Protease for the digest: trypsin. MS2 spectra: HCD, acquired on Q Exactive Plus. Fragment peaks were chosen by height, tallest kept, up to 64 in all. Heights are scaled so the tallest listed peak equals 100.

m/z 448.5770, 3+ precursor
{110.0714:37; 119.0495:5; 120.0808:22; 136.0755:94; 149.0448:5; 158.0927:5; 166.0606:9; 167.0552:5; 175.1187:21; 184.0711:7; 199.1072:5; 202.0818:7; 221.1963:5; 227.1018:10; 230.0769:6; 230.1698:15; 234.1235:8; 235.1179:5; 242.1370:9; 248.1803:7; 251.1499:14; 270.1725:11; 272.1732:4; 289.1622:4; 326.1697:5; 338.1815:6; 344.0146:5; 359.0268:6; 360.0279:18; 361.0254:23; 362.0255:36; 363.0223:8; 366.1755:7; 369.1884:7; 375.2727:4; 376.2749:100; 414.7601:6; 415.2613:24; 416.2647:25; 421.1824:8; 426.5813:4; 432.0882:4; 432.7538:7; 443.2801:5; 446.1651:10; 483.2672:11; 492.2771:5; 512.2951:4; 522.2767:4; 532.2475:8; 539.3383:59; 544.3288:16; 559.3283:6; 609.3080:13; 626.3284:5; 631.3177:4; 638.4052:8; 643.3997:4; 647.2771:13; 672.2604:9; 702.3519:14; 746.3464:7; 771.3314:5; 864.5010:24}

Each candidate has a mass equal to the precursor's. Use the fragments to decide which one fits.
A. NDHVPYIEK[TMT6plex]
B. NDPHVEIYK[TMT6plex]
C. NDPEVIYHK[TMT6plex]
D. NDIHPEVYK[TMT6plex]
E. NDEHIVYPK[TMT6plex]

Option D, NDIHPEVYK[TMT6plex].

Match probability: 98%
Interpreted peaks: y1 376.2749, imm(Y) 136.0755, y2 539.3383, imm(H) 110.0714, y5 864.5010, intact tag 230.1698, IH internal 251.1499, y2++ 270.1725, PE internal 227.1018, y3 638.4052, DIH internal 366.1755, y5++ 432.7538, a2 202.0818, b2 230.0769, PE-CO internal 199.1072, HP internal 235.1179, PEV internal 326.1697, y6-H2O++ 492.2771